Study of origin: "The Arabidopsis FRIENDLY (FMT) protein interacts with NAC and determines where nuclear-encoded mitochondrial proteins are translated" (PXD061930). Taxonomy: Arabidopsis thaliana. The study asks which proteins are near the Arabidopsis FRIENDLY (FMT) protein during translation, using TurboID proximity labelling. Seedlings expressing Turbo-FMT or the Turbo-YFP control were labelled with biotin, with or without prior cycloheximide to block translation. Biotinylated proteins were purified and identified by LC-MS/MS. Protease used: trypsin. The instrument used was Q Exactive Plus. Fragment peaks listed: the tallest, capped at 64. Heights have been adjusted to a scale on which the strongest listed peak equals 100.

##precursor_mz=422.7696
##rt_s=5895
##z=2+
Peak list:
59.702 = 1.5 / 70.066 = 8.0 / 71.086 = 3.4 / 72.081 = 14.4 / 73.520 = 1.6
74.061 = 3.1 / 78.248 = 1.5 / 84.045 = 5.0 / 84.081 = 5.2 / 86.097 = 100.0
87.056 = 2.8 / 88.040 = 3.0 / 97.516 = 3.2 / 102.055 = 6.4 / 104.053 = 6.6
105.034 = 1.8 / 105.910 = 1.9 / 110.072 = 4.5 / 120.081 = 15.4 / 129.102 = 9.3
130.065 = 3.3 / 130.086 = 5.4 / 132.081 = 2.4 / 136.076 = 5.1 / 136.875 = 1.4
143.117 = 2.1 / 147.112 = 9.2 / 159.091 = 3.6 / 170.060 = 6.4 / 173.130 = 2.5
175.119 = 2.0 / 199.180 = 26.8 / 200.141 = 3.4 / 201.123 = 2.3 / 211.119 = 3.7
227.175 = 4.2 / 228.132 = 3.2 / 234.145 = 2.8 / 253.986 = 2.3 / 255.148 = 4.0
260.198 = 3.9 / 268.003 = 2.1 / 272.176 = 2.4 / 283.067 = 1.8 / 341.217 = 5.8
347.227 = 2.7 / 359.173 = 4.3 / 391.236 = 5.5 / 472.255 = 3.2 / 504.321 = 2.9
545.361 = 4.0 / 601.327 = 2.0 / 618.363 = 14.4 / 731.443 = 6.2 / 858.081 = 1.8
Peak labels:
84.081 imm. K-17
86.097 imm. L/I
87.056 imm. N
104.053 imm. M
129.102 y1-18
130.086 y1-17
147.112 y1
199.180 a2
200.141 int. LN-28
227.175 b2
228.132 int. LN
260.198 y2
341.217 b3
359.173 int. NLM
391.236 y3
472.255 int. LNLM
504.321 y4
618.363 y5
731.443 y6
Candidates:
- LLNLMLK (prob. 99%)
Mods: none; Calculated monoisotopic mass: 843.5252 Da; Matched intensity: 62%